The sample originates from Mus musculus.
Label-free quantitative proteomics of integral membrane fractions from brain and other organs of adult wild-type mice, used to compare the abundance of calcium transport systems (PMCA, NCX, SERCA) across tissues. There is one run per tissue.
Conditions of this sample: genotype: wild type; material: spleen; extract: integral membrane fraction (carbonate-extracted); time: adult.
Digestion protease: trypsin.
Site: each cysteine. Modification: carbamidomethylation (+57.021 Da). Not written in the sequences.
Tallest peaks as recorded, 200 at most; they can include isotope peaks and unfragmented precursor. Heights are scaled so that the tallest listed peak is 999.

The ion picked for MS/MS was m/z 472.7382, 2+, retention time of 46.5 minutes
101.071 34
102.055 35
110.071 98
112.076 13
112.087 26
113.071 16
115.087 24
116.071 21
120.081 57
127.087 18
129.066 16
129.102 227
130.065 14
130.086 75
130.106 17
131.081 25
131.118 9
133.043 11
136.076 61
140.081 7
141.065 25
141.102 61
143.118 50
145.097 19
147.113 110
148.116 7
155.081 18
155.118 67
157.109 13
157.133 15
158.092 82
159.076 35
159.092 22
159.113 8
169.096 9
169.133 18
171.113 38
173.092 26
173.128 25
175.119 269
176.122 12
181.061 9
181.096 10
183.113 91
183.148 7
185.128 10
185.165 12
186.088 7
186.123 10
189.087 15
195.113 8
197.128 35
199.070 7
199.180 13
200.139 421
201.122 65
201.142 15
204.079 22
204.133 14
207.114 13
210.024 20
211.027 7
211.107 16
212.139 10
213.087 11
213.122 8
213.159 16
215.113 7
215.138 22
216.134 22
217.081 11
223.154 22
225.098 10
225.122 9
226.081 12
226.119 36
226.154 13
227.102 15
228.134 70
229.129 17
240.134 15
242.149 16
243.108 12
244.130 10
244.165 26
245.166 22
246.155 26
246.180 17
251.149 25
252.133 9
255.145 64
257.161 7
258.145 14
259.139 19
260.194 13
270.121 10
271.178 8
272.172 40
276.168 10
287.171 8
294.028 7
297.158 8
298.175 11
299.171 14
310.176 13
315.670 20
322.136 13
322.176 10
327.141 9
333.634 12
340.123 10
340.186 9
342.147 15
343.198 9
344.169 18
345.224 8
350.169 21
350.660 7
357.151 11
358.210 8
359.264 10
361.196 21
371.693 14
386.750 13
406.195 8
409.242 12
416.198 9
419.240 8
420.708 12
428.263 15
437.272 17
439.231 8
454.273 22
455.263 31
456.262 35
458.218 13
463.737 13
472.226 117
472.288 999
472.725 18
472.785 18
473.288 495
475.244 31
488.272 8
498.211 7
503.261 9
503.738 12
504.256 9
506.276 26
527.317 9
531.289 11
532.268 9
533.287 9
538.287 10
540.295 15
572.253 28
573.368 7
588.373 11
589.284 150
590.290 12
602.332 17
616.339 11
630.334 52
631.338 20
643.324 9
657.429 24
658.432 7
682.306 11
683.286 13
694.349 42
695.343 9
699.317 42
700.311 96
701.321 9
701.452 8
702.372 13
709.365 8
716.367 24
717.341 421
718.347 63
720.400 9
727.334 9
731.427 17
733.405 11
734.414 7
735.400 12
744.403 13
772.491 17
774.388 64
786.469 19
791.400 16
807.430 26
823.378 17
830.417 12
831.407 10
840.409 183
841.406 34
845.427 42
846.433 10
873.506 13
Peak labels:
y1 +R: 175.119
y2 +W: 361.196
y3 +N: 475.244
y4 +N: 589.284
y5 +Q: 717.341
b2 +NI: 228.134
y1-18: 157.109
y1-17: 158.092
y2-17: 344.169
y3-17: 458.218
y4-17: 572.253
y5-17: 700.311
y5-17(2+): 350.660
b2-17: 211.107
a2: 200.139
precursor-18(2+): 463.737
internal-QNN: 357.151
Q immonium: 101.071
R-17 immonium: 112.087
W immonium: 159.092
y1 M+1: 176.122
a2 M+1: 201.142
y4 M+1: 590.290
y5-17 M+1: 701.321
y5 M+1: 718.347
Peptide: NIQNNWR, high, 99%
Calculated mass: 943.4624 Da
Share of listed intensity explained: 26%
Bond coverage: 5 of 6
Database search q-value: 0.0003
Precursor neutral mass: 943.462 Da
Likely co-fragmented peptide: ASEAQVLVK (2+, m/z 472.77): y1 147.113, b2 159.076, y2 246.180, y3 359.264, y6 657.429, y7 786.469, y8 873.506